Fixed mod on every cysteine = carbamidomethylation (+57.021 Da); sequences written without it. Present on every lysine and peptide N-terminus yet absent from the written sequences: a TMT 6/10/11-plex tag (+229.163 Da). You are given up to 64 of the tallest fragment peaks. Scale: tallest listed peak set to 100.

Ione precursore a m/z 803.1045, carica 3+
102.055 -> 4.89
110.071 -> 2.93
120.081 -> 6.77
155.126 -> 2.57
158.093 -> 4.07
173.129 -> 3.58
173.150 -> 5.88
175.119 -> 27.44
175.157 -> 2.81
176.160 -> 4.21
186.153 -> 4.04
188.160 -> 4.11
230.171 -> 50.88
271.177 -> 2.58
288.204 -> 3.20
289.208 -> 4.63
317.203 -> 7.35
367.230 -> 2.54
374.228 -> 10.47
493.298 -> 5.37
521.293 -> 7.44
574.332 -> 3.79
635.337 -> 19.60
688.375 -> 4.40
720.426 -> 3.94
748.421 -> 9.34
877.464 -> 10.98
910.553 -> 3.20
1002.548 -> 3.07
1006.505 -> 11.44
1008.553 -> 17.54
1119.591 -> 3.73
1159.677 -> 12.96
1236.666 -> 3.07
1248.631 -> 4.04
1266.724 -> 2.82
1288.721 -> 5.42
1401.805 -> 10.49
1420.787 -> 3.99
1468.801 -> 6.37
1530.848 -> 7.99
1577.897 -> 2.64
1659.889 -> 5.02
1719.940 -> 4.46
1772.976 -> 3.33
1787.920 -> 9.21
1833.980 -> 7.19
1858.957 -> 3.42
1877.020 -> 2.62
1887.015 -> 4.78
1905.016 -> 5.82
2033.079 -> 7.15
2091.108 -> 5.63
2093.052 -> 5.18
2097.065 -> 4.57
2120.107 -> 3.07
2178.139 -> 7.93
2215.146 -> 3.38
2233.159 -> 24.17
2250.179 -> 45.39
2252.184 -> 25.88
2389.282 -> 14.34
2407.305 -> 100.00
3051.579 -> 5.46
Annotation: y1 +R = 175.119 | y2 +I = 288.204 | y5 +AQS = 574.332 | y6 +N = 688.375 | y8 +KN = 1159.677 | y9 +E = 1288.721 | y10 +L = 1401.805 | y11 +E = 1530.848 | y12 +E = 1659.889 | y13 +L = 1772.976 | y14 +N = 1887.015 | y16 +GF = 2091.108 | b1 +S = 317.203 | b2 +G = 374.228 | b3 +F = 521.293 | b4 +N = 635.337 | b5 +L = 748.421 | b6 +E = 877.464 | b7 +E = 1006.505 | b8 +L = 1119.591 | b9 +E = 1248.631 | b11 +KN = 1719.940 | b12 +N = 1833.980 | b13 +A = 1905.016 | b14 +Q = 2033.079 | b15 +S = 2120.107 | y1-NH3 = 158.093 | y2-NH3 = 271.177 | a1 = 289.208 | a3 = 493.298 | a5 = 720.426 | a13 = 1877.020 | p = 2407.305 | imm(E) = 102.055 | imm(F) = 120.081 | tag ion = 230.171
Candidate: SGFNLEELEKNNAQSIR - 0.99
Monoisotopic mass: 2406.2909 Da
Error: +0.3 ppm
Bonds covered: 15 of 16
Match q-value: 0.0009
Neutral mass: 2406.292 Da
Residues the ladder does not order: K10-N11

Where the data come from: organism=Homo sapiens. The sample: strain: iPSC line with NKX2-1 GFP and SFTPC tdTomato reporters; material: iPSC-derived alveolar epithelial type 2 cells; genotype: doxycycline-inducible KRAS G12D in AAVS1; extract: whole proteome; tmt mix: doxycycline vs vehicle. Digested with trypsin. The peptides were measured on Q Exactive HF-X. Processing: isotope clusters collapsed and converted to charge 1; other peaks left as measured.